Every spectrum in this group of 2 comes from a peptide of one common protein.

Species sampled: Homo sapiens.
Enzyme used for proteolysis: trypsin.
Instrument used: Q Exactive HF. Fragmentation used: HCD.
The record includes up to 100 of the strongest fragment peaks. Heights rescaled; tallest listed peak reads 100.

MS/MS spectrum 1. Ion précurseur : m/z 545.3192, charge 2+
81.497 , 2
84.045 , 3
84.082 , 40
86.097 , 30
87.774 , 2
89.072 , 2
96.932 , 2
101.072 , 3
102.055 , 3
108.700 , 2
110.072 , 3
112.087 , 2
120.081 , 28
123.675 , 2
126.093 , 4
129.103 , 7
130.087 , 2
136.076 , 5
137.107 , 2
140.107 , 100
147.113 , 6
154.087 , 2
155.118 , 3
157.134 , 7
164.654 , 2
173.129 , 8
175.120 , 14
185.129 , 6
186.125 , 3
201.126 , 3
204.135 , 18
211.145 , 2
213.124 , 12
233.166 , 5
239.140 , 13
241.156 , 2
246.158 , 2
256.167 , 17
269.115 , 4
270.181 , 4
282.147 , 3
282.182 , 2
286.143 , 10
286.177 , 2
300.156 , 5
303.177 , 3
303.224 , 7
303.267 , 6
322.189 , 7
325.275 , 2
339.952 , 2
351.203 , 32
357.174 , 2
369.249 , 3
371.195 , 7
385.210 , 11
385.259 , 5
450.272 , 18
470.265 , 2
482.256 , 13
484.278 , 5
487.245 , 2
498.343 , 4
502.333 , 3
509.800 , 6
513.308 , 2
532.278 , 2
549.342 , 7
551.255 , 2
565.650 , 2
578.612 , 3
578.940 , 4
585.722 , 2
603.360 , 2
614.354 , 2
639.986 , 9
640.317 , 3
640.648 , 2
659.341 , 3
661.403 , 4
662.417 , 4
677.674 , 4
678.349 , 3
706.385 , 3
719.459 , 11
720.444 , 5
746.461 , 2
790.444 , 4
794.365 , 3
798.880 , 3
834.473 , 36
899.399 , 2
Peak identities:
ion	m/z
y1	147.113
y2	204.135
y3	351.203
y4	450.272
y5	549.342
y6	662.417
y8	834.473
y9++	509.800
b2	256.167
b3	371.195
y1-H2O	129.103
y1-NH3	130.087
y2-H2O	186.125
b2-NH3	239.140
int. GLV	270.181
int. DGL	286.143
int. GLVV	369.249
int. DGLV	385.210
int. K[Propionyl]DGL	470.265
Imm-K-NH3	84.082
Imm-L/I	86.097
Imm-F	120.081
Putative peptide: AK[Propionyl]DGLVVFGK
Certainty: fairly confident, 90%
Other candidates: none close

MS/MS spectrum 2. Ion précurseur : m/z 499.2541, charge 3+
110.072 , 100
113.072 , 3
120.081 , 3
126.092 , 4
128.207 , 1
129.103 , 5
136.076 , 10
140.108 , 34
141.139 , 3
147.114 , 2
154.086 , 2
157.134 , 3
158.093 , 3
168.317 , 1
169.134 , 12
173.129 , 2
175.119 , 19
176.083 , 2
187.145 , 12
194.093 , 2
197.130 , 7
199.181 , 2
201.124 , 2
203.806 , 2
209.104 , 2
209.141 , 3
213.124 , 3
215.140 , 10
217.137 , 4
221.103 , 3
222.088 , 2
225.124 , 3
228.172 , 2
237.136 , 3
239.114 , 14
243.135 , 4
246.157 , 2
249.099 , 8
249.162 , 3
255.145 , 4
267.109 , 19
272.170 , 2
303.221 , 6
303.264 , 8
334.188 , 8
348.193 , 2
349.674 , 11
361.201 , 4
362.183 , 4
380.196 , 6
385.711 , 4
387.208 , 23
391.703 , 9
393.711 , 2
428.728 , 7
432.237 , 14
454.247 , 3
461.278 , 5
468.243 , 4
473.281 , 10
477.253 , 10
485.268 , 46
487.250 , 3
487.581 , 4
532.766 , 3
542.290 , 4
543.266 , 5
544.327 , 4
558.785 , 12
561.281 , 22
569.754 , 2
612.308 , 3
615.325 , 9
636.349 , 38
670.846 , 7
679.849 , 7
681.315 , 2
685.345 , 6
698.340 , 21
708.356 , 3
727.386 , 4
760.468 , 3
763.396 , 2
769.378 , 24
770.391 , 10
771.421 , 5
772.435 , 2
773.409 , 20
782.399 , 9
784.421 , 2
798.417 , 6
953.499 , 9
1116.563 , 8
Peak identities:
ion	m/z
y1	175.119
y2	246.157
y3	432.237
y4	561.281
y5	698.340
y5++	349.674
y6	769.378
y7	953.499
y7++	477.253
y8	1116.563
y8++	558.785
y9++	615.325
y10++	679.849
b2	267.109
b3	380.196
b5	727.386
b6	798.417
b7++	468.243
b8++	532.766
y1-NH3	158.093
y4-H2O	543.266
y5-NH3	681.315
y10-H2O++	670.846
b2-H2O	249.099
b3-H2O	362.183
a2	239.114
int. AH	209.104
int. EL-CO	215.140
int. EL-H2O	225.124
int. EL	243.135
int. YK[Propionyl]	348.193
int. LYK[Propionyl]	461.278
Imm-H	110.072
Imm-Y	136.076
Putative peptide: HELYK[Propionyl]AHEWAR
Certainty: fairly confident, 90%
Other candidates: none close

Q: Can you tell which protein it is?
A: Secernin-1 (SCRN1, Q12765).

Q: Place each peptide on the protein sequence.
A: AKDGLVVFGK (17-26), HELYKAHEWAR (345-355).

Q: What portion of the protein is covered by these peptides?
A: The covered part amounts to 21 of 414 residues (5%).